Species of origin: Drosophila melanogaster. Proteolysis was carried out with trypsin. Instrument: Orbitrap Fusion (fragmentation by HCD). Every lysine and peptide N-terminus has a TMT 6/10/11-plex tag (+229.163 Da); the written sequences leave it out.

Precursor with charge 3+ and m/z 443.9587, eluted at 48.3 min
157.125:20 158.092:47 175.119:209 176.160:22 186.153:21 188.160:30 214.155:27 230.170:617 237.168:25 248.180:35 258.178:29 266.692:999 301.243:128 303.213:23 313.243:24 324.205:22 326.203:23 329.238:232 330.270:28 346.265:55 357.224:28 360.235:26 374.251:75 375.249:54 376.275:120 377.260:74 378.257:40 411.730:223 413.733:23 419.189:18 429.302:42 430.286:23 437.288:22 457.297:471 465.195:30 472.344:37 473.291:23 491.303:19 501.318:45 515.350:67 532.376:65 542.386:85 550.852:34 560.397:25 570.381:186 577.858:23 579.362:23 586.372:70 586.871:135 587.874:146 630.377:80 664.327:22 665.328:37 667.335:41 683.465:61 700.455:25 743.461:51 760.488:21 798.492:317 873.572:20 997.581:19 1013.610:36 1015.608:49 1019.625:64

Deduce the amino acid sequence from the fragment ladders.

The neutral mass calculated from the precursor m/z 443.9587 and charge 3+ is 1328.854 Da.

From a start of water plus a proton (19.018), the y ions read from the C-terminal end:
y1 175.119: +156.101 = R
y2 532.376: +357.257 = K(+229.16)
y4 760.488: +228.112 = a gap, perhaps D + L/I, or E + V, or M + P
y5 873.572: +113.084 = L/I
The whole peptide (MH+) lies 456.29 above the last y ion, matching a gap, perhaps A + R, or L/I + N, or Q + V, after taking off the terminal +229.16

Start at 1.007 (a proton) and follow the b series from the N-terminus:
b2 457.297: +456.290 = a gap, perhaps A + R, or L/I + N, or Q + V, after taking off the terminal +229.16
b3 570.381: +113.084 = L/I
b4 683.465: +113.084 = L/I
b5 798.492: +115.027 = D
MH+ - H2O - last b ion: 513.36 = a gap, perhaps K(+229.16) + R

Result: [456.290]LLDKR, incomplete where a mass is shown. Leu and Ile weigh the same, so both are written L.

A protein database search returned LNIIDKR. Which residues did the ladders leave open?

456.290: (tmt)-LN, 456.290 by calculation
Its calculated mass is 1328.855 Da, and the precursor gives 1328.854.

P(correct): 99%
Peak labels:
y1-NH3 158.092
y1 175.119
tag ion 230.170
y2-NH3++ 258.178
y2++ 266.692
y3++ 324.205
a2 429.302
y5++ 437.288
b2 457.297
int DK 473.291
y2-NH3 515.350
y2 532.376
a3 542.386
b3 570.381
int IDK 586.372
y3-NH3 630.377
b4 683.465
y4-NH3 743.461
y4 760.488
b5 798.492
y5 873.572